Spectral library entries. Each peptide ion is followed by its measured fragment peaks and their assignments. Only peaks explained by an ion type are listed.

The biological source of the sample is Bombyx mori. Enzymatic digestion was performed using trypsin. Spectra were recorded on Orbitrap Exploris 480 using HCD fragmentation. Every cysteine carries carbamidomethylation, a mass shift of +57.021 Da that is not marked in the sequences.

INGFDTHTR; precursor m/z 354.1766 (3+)
BEGIN PEAKS
(112.087;3) imm(R-NH3)
(120.081;100) imm(F)
(158.093;2) y1-NH3
(175.119;15) y1
(200.140;1) a2
(207.117;3) y3(2+)
(257.641;4) y4(2+)
(276.168;6) y2
(306.150;1) y5-H2O(2+)
(315.155;3) y5(2+)
(319.141;5) internal-NGF
(388.687;1) y6(2+)
(413.229;6) y3
(414.217;7) b4-H2O
(417.196;2) y7(2+)
(465.706;2) y8-NH3(2+)
(514.274;9) y4
(611.292;2) y5-H2O
(612.281;2) y5-NH3
(629.302;15) y5
(776.375;2) y6
(833.391;2) y7
END PEAKS
How sure: 99%

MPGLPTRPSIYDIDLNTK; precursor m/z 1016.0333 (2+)
BEGIN PEAKS
(155.082;8) internal-PG
(188.104;3) internal-NT-CO
(201.105;5) a2
(201.126;4) internal-SI
(216.098;9) internal-NT
(228.134;5) internal-LN
(230.150;15) y2-H2O
(248.161;57) y2
(268.166;22) internal-PGL
(286.122;30) b3
(329.184;4) internal-LNT
(343.162;4) internal-DLN
(344.194;6) y3-H2O
(345.178;20) y3-NH3
(362.204;49) y3
(371.212;39) a4
(399.207;25) b4
(458.262;7) y4-NH3
(475.289;51) y4
(507.209;3) internal-YDID
(573.294;5) y5-NH3
(590.317;21) y5
(664.840;15) b12(2+)
(703.402;23) y6
(721.385;4) b13(2+)
(753.412;13) b7
(778.896;47) b14(2+)
(808.419;4) y14-NH3(2+)
(816.938;13) y14(2+)
(818.429;7) y7
(835.437;7) b15(2+)
(873.487;4) y15(2+)
(892.460;9) b16(2+)
(901.988;10) y16(2+)
(942.003;6) y17-NH3(2+)
(942.979;7) b17(2+)
(950.517;20) y17(2+)
(981.501;6) y8
(1007.033;41) p-H2O(2+)
(1007.528;63) p-NH3(2+)
(1022.589;6) a10
(1050.583;10) b10
(1185.654;4) a11
(1213.645;12) b11
(1278.660;10) y11
(1328.673;74) b12
(1441.755;21) b13
(1538.786;6) b14-H2O
(1556.783;100) b14
(1615.843;12) y14-NH3
(1632.865;27) y14
(1669.871;32) b15
(1783.915;24) b16
(1802.973;6) y16
(1884.967;3) b17
END PEAKS
How sure: 99%